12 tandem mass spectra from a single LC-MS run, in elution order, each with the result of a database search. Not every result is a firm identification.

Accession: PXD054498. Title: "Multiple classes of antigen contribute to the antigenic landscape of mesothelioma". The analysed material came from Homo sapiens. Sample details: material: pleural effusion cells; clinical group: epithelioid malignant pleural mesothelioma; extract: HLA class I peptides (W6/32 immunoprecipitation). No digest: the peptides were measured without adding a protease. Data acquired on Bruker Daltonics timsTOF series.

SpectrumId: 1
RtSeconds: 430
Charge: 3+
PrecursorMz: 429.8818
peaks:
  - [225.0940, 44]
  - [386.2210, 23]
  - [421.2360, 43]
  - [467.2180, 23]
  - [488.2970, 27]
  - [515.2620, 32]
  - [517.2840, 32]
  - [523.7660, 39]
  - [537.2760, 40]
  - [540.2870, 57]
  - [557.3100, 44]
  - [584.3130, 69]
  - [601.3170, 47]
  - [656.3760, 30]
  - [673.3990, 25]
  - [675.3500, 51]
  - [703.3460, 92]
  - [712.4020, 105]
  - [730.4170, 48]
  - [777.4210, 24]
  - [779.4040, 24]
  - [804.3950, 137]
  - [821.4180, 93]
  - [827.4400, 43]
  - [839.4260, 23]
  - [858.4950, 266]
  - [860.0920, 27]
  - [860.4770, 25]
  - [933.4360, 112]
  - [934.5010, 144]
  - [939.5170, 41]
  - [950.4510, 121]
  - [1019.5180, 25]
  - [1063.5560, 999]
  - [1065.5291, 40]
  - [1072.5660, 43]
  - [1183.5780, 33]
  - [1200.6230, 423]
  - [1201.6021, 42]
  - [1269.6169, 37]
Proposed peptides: none found

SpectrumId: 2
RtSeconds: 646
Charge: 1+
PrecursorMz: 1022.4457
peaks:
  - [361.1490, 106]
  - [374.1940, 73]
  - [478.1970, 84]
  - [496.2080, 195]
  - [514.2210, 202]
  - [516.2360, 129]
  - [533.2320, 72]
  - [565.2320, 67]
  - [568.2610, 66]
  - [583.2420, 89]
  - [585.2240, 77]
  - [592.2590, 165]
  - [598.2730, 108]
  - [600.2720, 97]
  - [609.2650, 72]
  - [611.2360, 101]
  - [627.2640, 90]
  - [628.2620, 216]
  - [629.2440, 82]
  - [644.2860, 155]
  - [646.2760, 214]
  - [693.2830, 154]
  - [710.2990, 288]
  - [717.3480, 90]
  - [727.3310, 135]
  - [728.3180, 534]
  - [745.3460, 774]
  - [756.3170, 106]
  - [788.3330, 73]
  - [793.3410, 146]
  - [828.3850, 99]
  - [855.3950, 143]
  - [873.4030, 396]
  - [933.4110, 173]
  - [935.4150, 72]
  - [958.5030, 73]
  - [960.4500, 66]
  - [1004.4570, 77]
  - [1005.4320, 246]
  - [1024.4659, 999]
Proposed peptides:
* TQNSTNVQM (fairly confident)
Modifications: none
Molecular formula: C39H67N13O17S
Monoisotopic mass: 1021.4499 Da
Intensity explained: 46%
Order taken from the database: T1-Q2, N3-N6
Fragment annotation: 514.22 (b5-18), 628.26 (b6-18), 629.24 (b6-17), 646.28 (b6), 717.35 (a7), 727.33 (b7-18), 728.32 (b7-17), 745.35 (b7), 793.34 (y7), 855.40 (b8-18), 873.40 (b8), 1004.46 (precursor-18), 1005.43 (precursor-17)

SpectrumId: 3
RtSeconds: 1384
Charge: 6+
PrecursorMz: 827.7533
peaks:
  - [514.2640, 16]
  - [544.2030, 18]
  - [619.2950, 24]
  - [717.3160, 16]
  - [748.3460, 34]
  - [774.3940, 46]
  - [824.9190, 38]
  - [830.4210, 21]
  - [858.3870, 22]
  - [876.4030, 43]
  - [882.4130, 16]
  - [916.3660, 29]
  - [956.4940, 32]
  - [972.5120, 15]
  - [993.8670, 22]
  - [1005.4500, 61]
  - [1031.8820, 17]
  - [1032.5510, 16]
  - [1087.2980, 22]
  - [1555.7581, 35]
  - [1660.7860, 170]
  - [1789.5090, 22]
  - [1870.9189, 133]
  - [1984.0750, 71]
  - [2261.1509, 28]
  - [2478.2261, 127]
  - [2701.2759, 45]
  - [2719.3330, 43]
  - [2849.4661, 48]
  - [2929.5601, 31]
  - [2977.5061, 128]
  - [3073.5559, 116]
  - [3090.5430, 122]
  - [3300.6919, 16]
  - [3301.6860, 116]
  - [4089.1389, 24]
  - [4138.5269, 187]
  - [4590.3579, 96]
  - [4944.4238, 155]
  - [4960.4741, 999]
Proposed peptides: unassigned

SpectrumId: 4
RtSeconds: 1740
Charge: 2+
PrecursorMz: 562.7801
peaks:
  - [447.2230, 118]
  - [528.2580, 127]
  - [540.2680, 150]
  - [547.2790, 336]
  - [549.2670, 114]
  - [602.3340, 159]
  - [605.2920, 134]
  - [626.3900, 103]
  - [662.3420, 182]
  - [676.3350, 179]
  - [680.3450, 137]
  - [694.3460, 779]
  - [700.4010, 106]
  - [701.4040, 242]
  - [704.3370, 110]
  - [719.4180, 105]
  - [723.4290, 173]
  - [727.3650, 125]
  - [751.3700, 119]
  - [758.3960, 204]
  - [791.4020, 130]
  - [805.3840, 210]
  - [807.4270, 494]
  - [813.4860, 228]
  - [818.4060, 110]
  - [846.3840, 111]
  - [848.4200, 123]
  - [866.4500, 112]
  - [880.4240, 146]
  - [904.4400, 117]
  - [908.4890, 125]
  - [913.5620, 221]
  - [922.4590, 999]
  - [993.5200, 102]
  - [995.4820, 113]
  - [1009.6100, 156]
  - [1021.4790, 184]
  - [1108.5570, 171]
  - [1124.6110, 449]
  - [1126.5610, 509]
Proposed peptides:
* TTDLFGRDLS (confident)
Modifications: none
Molecular formula: C48H77N13O18
Monoisotopic mass: 1123.5510 Da
Intensity explained: 36%
Order taken from the database: G6-R7, D8-S10
Fragment annotation: 547.28 (y5), 676.34 (y6-18), 694.35 (y6), 791.40 (b7), 807.43 (y7), 904.44 (y8-18), 922.46 (y8)

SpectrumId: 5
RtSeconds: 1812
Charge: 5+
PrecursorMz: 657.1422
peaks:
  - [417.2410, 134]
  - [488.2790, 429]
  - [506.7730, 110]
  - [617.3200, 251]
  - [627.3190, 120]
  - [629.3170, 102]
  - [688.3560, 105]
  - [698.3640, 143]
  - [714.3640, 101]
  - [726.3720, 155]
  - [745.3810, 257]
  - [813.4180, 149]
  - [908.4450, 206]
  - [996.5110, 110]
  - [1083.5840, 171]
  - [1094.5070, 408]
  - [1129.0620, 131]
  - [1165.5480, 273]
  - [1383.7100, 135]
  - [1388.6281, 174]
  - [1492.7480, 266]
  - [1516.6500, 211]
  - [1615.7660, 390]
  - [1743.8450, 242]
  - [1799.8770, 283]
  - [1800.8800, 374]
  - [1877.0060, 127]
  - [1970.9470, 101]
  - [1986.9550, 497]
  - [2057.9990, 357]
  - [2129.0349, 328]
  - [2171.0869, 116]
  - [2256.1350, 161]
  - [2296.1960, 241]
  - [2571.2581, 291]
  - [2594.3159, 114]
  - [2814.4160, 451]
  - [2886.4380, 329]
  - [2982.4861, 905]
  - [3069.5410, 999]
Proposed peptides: no reliable match

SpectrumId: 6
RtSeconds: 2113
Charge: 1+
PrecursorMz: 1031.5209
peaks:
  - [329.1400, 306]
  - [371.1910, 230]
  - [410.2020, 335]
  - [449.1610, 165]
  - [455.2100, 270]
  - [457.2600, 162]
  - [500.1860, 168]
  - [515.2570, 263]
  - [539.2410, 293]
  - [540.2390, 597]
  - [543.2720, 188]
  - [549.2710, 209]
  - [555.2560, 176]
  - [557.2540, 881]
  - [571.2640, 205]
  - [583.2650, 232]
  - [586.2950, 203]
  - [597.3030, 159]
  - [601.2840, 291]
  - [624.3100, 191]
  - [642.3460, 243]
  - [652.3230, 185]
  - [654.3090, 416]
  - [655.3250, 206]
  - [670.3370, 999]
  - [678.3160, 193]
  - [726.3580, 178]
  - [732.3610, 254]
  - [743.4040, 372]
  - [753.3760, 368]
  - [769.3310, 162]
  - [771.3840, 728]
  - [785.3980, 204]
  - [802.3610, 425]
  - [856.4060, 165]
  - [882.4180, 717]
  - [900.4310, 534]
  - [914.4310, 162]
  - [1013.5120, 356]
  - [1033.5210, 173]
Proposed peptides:
* EVAQELTEL (fairly confident)
Modifications: none
Molecular formula: C44H74N10O18
Monoisotopic mass: 1030.5183 Da
Intensity explained: 52%
Order taken from the database: E1-E5
Fragment annotation: 329.14 (internal AQE), 371.19 (internal QEL), 410.20 (b4-18), 457.26 (y4-18), 539.24 (b5-18), 557.25 (b5), 642.35 (a6), 652.32 (b6-18), 670.34 (b6), 753.38 (b7-18), 771.38 (b7), 785.40 (y7-18), 882.42 (b8-18), 900.43 (b8), 1013.51 (precursor-18)

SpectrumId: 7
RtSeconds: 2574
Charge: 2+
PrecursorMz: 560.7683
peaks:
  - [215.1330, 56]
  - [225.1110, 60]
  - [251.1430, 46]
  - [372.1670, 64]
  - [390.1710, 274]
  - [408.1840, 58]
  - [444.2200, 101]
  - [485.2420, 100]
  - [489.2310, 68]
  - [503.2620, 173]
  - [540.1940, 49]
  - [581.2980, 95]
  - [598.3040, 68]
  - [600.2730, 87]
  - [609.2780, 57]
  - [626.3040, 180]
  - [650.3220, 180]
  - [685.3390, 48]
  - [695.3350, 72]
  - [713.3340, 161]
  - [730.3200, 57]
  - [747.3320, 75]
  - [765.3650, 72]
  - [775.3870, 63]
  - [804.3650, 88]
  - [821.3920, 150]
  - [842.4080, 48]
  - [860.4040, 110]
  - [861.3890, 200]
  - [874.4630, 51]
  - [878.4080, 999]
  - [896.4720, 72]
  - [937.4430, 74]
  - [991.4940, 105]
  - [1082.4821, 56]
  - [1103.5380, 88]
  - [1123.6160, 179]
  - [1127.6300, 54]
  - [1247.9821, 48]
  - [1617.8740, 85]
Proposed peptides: not identified

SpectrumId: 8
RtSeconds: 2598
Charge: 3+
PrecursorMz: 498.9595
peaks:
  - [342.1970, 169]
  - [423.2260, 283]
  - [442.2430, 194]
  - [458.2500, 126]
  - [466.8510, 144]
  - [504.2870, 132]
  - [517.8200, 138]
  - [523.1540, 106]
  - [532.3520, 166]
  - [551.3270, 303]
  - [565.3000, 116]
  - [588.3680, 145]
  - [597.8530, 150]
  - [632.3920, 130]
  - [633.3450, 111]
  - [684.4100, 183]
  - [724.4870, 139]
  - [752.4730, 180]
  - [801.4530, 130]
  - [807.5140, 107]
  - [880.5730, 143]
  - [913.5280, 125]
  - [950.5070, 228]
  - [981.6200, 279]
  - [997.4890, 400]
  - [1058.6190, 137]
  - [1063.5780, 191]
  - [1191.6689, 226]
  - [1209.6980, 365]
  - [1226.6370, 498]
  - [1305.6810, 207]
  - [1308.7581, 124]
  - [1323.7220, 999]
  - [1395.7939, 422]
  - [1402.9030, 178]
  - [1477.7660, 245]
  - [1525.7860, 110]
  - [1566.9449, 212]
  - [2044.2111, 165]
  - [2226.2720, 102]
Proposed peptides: no reliable match

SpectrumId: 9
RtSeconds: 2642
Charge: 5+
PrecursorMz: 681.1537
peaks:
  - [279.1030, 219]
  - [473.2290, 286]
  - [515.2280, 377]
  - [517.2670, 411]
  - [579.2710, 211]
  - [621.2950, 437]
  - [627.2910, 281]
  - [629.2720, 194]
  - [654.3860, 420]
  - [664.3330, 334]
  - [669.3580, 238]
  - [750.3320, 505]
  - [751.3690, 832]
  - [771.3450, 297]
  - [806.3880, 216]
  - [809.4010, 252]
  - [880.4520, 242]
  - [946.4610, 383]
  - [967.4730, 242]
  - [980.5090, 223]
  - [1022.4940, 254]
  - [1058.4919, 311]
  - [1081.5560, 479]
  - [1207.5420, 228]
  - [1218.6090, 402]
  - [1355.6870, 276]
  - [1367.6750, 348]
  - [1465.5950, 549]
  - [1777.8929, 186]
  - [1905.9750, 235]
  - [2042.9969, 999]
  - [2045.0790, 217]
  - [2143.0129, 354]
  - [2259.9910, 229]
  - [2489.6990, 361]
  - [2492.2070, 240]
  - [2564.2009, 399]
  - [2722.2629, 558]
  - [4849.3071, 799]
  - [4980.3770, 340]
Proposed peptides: no confident match

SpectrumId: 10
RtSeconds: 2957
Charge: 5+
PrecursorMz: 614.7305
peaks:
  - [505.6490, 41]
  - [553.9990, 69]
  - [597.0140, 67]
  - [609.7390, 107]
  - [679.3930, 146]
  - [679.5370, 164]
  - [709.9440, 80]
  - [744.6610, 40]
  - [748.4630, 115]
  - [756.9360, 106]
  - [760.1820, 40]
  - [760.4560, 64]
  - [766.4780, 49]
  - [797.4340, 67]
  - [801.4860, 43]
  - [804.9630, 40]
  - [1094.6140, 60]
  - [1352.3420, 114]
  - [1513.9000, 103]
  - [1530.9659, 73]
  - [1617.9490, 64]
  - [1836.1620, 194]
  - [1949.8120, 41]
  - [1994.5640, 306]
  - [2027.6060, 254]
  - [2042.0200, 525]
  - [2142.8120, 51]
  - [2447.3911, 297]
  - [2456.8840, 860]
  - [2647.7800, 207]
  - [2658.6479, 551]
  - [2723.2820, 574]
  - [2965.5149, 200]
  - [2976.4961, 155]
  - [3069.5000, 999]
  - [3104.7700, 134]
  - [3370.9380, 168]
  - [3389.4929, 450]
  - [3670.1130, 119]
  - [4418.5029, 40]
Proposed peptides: no reliable match

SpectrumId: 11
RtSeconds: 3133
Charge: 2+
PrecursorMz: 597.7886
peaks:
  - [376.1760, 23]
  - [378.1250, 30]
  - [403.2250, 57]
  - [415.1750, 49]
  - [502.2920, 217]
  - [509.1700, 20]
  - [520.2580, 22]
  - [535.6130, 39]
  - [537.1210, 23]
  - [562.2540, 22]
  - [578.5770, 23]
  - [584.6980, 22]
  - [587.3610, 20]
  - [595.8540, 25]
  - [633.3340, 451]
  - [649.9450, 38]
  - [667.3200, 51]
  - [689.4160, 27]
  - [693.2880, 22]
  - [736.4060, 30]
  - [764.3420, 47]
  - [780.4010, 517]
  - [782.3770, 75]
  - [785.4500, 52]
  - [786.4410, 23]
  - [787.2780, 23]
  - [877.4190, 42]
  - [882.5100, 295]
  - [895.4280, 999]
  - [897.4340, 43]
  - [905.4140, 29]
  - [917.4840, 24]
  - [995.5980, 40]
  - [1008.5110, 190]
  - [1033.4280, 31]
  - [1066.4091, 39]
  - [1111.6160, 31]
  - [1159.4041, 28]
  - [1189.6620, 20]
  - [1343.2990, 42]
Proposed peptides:
* DAIDFMVDRL (confident)
Modifications: none
Molecular formula: C52H83N13O17S
Monoisotopic mass: 1193.5751 Da
Intensity explained: 68%
Order taken from the database: D1-A2, D8-L10
Fragment annotation: 403.23 (y3), 415.18 (b4), 502.29 (y4), 562.25 (b5), 633.33 (y5), 693.29 (b6), 780.40 (y6), 877.42 (y7-18), 895.43 (y7), 1008.51 (y8)

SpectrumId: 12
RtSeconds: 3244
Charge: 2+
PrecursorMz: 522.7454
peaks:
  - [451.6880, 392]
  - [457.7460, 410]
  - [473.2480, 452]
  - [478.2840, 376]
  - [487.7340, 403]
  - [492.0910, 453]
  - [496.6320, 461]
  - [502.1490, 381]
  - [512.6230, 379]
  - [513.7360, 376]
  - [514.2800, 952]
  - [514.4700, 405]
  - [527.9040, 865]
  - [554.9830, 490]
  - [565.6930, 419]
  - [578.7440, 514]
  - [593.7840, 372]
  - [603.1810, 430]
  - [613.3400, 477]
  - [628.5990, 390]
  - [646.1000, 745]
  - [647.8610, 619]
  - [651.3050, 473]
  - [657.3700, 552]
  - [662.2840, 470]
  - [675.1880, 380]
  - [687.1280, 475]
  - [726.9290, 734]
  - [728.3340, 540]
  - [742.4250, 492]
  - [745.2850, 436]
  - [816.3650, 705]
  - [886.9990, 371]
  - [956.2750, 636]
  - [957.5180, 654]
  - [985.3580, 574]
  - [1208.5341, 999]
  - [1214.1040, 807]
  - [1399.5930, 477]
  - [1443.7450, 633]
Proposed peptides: unassigned